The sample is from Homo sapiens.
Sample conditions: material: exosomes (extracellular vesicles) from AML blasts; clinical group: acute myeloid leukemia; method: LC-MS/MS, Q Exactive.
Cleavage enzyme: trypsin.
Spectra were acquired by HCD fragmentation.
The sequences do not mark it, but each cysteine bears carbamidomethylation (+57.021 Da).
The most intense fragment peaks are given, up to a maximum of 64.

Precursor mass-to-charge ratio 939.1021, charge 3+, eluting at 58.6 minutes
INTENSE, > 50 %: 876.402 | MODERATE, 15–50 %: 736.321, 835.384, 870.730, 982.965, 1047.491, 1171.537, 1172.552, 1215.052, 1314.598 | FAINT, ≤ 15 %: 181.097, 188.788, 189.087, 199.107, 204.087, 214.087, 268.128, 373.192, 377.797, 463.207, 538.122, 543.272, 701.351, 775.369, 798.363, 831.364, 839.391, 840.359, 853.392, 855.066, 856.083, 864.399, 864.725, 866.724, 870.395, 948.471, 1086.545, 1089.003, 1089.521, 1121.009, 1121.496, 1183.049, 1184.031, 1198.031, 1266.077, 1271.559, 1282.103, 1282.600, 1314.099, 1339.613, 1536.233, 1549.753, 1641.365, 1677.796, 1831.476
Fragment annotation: 181.097 [internal TP-H2O] | 189.087 [b2] | 199.107 [internal TP] | 268.128 [b3-H2O] | 373.192 [internal LVC] | 463.207 [y3] | 543.272 [y8^2] | 701.351 [y11^2] | 736.321 [y5] | 835.384 [y6] | 839.391 [y13^2] | 876.402 [y22^3] | 948.471 [y7] | 982.965 [y16^2] | 1047.491 [y17^2] | 1089.003 [y18-CH4SO^2] | 1121.009 [y18^2] | 1171.537 [y19^2] | 1172.552 [y9] | 1183.049 [y20-CH4SO^2] | 1215.052 [y20^2] | 1282.103 [y22-CH4SO^2] | 1282.600 [y10-H2O] | 1314.099 [y22^2] | 1677.796 [y13]
Top hit: STPTSTM(ox)ESSLEFTQSHLVCLCQR (0.99)
Mods: oxidation on M7
Molecular formula: C115H187N33O43S3
Precursor mass error: +7.9 ppm
Protein's organism: Homo sapiens
Order not fixed by the main ion series: S1-T2, P3-T4, S9-L11, E12-F13, T14-Q15, C20-L21, C22-R24